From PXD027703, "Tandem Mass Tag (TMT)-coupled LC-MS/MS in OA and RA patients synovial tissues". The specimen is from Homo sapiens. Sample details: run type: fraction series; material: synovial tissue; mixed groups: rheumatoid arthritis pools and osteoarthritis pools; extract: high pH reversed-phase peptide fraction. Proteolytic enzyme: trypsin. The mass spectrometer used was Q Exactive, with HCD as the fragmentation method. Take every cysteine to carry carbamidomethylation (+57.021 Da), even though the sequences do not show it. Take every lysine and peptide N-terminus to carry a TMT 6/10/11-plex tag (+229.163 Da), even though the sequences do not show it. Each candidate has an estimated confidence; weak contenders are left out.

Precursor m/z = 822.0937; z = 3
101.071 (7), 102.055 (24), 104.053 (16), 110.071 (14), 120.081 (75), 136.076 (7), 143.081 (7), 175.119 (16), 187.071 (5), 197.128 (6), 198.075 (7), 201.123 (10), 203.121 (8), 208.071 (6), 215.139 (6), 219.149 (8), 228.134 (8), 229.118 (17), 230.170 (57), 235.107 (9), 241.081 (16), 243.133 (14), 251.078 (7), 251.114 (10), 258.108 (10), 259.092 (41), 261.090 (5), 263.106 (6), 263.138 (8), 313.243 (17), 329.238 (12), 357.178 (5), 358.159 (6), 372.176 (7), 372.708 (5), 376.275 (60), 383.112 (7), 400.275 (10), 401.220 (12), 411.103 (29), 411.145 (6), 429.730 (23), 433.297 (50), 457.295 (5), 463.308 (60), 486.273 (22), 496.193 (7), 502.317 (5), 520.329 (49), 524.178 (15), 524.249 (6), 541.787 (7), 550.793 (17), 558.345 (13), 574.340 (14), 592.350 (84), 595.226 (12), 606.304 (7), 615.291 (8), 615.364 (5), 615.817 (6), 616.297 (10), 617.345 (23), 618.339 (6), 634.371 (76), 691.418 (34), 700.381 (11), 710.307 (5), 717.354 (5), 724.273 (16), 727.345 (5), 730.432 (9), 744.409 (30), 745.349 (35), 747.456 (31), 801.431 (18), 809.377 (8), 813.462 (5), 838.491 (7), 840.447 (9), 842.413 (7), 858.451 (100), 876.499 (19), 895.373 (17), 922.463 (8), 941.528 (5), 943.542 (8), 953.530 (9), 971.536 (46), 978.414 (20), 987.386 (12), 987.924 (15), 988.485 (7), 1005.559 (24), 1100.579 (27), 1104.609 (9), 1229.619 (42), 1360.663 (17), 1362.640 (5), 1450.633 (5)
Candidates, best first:
* VAGTGEGGLEEMVEELNSGK, 0.99
Calculated mass: 2463.2569 Da
Error: +1.0 ppm
Intensity explained: 52%
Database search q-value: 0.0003
From protein: Drebrin-like protein (DBNL, Q9UJU6)
Measured neutral mass: 2463.259 Da
Order not shown by the fragments: V13-E14
Labelled peaks: {"102.055": "imm E", "104.053": "imm M", "187.071": "internal GE", "201.123": "internal VE-CO", "215.139": "internal LE-CO", "228.134": "internal LN", "229.118": "internal VE", "230.170": "cleaved tag", "241.081": "internal EE-H2O", "243.133": "internal LE", "259.092": "internal EE", "261.090": "internal EM", "329.238": "b1", "357.178": "internal ELN", "358.159": "internal VEE", "372.176": "internal LEE", "376.275": "y1", "400.275": "b2", "433.297": "y2", "457.295": "b3", "502.317": "y3-H2O", "520.329": "y3", "558.345": "b4", "615.364": "b5", "617.345": "y4-NH3", "634.371": "y4", "730.432": "y5-NH3", "744.409": "b6", "747.456": "y5", "801.431": "b7", "840.447": "b8-H2O", "858.451": "b8", "876.499": "y6", "943.542": "a9", "953.530": "b9-H2O", "971.536": "b9", "1100.579": "b10", "1104.609": "y8", "1229.619": "b11", "1360.663": "b12"}